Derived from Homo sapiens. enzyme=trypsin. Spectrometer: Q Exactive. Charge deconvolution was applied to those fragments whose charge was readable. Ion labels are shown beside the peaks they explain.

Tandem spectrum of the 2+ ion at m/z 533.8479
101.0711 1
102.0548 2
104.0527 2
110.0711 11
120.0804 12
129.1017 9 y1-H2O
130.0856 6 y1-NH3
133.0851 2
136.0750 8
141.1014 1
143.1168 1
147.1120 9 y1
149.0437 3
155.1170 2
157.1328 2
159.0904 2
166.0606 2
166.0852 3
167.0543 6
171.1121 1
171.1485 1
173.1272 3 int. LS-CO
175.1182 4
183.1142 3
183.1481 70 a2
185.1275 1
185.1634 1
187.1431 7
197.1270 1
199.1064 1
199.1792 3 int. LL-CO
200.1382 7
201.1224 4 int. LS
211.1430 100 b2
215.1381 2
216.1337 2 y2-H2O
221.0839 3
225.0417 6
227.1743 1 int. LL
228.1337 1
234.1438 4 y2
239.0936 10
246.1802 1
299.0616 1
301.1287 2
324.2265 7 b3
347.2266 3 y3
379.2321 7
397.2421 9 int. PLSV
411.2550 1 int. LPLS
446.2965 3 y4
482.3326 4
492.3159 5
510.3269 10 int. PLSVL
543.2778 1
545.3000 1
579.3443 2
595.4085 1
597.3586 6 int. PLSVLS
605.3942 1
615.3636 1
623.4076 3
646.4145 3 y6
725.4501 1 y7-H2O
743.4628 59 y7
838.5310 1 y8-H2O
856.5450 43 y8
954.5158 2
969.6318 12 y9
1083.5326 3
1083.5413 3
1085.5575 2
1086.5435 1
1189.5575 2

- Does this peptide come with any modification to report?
  None to report.

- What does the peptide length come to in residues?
  10 residues long.

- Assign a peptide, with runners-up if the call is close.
  * PLLPLSVLSK | firm, 99%

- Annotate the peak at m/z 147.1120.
  That peak, m/z 147.1120, is y1: the last residue (K), charge 1+.

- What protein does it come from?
  Hormone-sensitive lipase (LIPE, Q05469), residues 773 to 782.

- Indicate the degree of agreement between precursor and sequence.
  Theoretical m/z = 533.8472, thus error = +1.4 ppm.

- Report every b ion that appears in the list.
  b2 and b3.